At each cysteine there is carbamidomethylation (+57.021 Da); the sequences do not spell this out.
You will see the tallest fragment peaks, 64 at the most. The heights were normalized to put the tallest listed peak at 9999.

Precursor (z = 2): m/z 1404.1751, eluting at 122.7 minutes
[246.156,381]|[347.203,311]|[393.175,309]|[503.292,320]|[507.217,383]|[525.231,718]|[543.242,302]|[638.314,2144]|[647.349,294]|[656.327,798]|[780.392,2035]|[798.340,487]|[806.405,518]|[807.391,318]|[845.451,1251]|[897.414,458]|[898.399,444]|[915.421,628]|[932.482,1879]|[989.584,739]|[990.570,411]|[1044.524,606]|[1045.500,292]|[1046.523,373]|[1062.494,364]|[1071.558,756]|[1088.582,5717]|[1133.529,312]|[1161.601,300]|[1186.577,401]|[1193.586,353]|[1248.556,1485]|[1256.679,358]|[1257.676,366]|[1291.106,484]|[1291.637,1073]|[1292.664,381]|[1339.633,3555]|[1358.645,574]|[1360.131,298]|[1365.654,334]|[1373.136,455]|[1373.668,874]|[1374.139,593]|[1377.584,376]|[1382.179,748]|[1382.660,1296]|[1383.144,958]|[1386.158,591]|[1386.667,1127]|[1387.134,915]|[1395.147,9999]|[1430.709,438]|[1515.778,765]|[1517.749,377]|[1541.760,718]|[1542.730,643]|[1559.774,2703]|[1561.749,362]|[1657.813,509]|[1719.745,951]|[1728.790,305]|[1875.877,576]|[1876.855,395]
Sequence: EPTTNICVFADEQVDRSPTGSGVTAR
Certainty: 99%
Next best: none
Theoretical neutral mass: 2806.3192 Da
Precursor error: +5.9 ppm
Backbone bonds with an ion: 16 of 25
Taxon: Homo sapiens
Fragment assignments:
y2	246.16
y3	347.20
y5	503.29
b5-H2O	525.23
b5	543.24
b6-H2O	638.31
y7	647.35
b6	656.33
y15++	780.39
b7-H2O	798.34
y9	845.45
b8-H2O	897.41
b8-NH3	898.40
b8	915.42
y10	932.48
b9	1062.49
y11-NH3	1071.56
y11	1088.58
b10	1133.53
y12-NH3	1186.58
b11	1248.56
y24++	1291.11
y25++	1339.63
b12	1377.58
precursor-H2O++	1395.15
y15-H2O	1541.76
y15-NH3	1542.73
y15	1559.77
b15	1719.75
y17-NH3	1728.79
b16	1875.88

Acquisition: Species of origin: Homo sapiens. Conditions of this sample: material: cell line; strain: OVCAR5. The digest was prepared with trypsin. Fragmentation used: HCD.